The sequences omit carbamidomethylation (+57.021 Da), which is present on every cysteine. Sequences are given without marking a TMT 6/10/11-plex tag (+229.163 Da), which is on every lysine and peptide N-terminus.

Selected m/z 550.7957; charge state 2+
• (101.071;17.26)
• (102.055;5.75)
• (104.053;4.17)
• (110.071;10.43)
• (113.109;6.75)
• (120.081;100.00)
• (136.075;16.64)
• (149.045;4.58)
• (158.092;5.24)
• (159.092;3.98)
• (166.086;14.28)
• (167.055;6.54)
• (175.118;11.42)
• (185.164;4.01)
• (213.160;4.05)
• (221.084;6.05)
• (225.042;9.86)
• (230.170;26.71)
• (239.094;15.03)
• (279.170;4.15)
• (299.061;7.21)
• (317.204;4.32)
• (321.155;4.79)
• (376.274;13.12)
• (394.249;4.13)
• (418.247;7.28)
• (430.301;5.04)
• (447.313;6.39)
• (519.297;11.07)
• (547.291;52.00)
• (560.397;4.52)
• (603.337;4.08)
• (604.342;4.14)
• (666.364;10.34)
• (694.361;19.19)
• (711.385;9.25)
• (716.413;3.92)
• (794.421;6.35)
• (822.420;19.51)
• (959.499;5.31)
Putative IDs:
* STEFQLF - 0.99
Chemical formula: C49[13C]4H78N9[15N]O15
Error: +1.4 ppm
Bond coverage: 6 of 6
Observed mass: 1099.577 Da
Fragment annotation: y1 166.086, y2 279.170, b1 317.204, b2 418.247, b3 547.291, b4 694.361, b5 822.420, a3 519.297, a4 666.364, a5 794.421, imm(Q) 101.071, imm(E) 102.055, imm(F) 120.081, intact tag 230.170

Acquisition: The sample is from Canis lupus familiaris. CSF proteins (35 µg) reduced, alkylated, acetone-precipitated, trypsin-digested, TMT sixplex labelled with pooled internal standard; nanoLC on 50 cm PepMap C18, 120 min gradient, Q Exactive Plus positive mode DDA Top8 with HCD. The sample: material: cerebrospinal fluid. Protein cleavage by trypsin. The mass spectrometer was Q Exactive Plus.